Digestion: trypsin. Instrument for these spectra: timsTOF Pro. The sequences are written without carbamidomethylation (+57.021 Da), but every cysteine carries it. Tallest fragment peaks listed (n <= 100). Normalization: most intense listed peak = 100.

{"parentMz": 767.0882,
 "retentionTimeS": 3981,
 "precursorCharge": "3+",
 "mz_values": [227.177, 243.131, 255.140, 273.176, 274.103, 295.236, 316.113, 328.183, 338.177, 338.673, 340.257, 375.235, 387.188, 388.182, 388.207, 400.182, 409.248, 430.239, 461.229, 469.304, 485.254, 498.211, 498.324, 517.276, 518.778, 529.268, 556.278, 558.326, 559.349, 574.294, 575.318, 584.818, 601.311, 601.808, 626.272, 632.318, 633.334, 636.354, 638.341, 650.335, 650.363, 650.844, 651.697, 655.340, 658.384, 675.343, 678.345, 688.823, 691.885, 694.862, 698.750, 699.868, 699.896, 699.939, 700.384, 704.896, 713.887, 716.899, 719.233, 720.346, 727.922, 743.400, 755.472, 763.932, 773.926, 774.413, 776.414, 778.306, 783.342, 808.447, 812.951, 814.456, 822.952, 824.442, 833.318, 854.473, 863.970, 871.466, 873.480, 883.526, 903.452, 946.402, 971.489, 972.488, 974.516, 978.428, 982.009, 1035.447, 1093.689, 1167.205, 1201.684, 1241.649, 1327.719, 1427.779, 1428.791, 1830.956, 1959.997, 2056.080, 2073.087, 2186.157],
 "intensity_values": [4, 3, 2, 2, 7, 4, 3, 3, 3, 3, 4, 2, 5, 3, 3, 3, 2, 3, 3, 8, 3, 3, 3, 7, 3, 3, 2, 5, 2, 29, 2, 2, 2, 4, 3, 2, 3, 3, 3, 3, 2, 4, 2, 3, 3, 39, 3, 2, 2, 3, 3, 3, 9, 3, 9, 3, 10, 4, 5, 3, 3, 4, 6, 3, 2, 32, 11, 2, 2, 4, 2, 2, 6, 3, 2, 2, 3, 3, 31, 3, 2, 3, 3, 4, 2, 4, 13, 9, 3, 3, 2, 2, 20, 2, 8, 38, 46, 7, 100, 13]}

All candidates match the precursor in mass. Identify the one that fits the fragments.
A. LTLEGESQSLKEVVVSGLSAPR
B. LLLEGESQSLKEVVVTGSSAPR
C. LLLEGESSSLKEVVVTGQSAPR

Candidate B. Totals of matched b and y ions: 2 for A, 18 for B and 10 for C.

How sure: 0.99
Fragment ions: {"b2": 227.177, "int(GES)": 274.103, "int(EGE)": 316.113, "y7^2": 338.177, "b3": 340.257, "y4": 430.239, "b4": 469.304, "y5": 517.276, "y6-H2O": 556.278, "y6": 574.294, "y7": 675.343, "b13-H2O^2": 704.896, "b13^2": 713.887, "y8": 774.413, "b15^2": 812.951, "y16^2": 822.952, "b16-H2O^2": 854.473, "y9": 873.480, "y19-H2O^2": 971.489, "b12": 1327.719, "y18": 1830.956, "y19": 1959.997, "y20-NH3": 2056.080, "y20": 2073.087, "y21": 2186.157}